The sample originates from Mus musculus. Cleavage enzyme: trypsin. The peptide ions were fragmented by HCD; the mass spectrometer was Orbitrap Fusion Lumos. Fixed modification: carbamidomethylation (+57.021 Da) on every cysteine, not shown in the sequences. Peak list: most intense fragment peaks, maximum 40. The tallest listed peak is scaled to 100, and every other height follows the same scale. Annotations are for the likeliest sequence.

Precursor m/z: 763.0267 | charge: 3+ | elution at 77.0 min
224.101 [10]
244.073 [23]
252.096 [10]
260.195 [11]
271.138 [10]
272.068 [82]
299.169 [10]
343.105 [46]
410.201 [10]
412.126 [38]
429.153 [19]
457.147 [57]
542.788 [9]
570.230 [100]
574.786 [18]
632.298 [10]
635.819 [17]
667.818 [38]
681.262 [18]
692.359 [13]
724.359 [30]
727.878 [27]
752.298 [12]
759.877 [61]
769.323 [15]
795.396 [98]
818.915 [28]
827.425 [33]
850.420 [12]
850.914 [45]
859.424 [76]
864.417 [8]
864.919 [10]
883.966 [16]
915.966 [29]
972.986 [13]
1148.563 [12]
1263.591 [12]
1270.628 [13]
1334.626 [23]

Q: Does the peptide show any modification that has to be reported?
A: Yep: cyclisation to pyroglutamate on the N-terminus and oxidation on M18.

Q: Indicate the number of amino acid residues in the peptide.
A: Number of residues: 21.

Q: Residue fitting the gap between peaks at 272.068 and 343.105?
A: The peaks are 71.037 apart, matching alanine (A) with residue mass 71.037.

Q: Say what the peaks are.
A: 260.195 = y2, 1148.563 = y10, 574.786 = y10^2, 1263.591 = y11, 632.298 = y11^2, 1334.626 = y12, 667.818 = y12^2, 724.359 = y13^2, 759.877 = y14^2, 795.396 = y15^2, 859.424 = y16^2, 915.966 = y17^2, 972.986 = y18^2, 272.068 = b2, 343.105 = b3, 457.147 = b4, 570.230 = b5, 769.323 = b7, 542.788 = y10-CH4SO^2, 1270.628 = y12-CH4SO, 635.819 = y12-CH4SO^2, 692.359 = y13-CH4SO^2, 727.878 = y14-CH4SO^2, 827.425 = y16-CH4SO^2, 850.420 = y16-H2O^2, 850.914 = y16-NH3^2, 883.966 = y17-CH4SO^2, 681.262 = b6-NH3, 752.298 = b7-NH3, 244.073 = a2, 429.153 = a4, 271.138 = QAA internal, 299.169 = ANL internal

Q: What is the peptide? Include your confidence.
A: (-17.03)-QCANLQAAIADAEQRGEM(+15.99)ALK
Estimated probability: 0.99